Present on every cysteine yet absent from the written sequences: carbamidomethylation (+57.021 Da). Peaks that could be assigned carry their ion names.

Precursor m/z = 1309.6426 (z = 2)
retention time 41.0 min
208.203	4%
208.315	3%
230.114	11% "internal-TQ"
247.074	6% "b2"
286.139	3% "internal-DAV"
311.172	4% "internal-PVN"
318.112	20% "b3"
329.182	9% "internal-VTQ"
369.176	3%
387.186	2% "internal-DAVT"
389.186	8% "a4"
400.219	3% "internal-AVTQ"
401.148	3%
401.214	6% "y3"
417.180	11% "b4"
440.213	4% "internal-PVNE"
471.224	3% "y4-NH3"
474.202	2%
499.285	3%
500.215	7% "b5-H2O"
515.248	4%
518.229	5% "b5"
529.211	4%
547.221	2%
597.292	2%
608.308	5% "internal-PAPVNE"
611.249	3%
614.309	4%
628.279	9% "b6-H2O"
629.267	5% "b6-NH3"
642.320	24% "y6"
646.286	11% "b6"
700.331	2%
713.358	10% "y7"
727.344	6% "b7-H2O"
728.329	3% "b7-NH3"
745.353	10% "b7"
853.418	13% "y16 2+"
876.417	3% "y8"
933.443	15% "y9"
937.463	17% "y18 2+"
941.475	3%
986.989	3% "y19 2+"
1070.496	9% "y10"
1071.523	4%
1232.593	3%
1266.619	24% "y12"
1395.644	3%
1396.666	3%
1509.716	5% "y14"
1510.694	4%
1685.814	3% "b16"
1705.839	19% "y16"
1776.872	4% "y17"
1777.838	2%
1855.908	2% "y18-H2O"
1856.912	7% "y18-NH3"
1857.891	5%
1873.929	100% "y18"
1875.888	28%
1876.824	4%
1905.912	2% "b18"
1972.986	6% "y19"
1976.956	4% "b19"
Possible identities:
- MDAVTQVPAPVNEPVHGYAPGSPER	0.99
Bond coverage: 16 of 24
Protein's organism: Streptomyces peucetius
Precursor neutral mass: 2617.271 Da

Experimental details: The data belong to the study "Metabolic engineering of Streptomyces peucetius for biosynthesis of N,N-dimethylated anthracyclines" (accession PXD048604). The sample was obtained from Streptomyces peucetius subsp. caesius. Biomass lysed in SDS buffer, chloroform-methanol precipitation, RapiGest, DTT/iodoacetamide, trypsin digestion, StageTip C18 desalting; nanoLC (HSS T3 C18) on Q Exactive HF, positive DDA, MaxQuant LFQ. Proteins were cut into peptides with trypsin. Fragmentation by HCD; spectra measured on Q Exactive HF.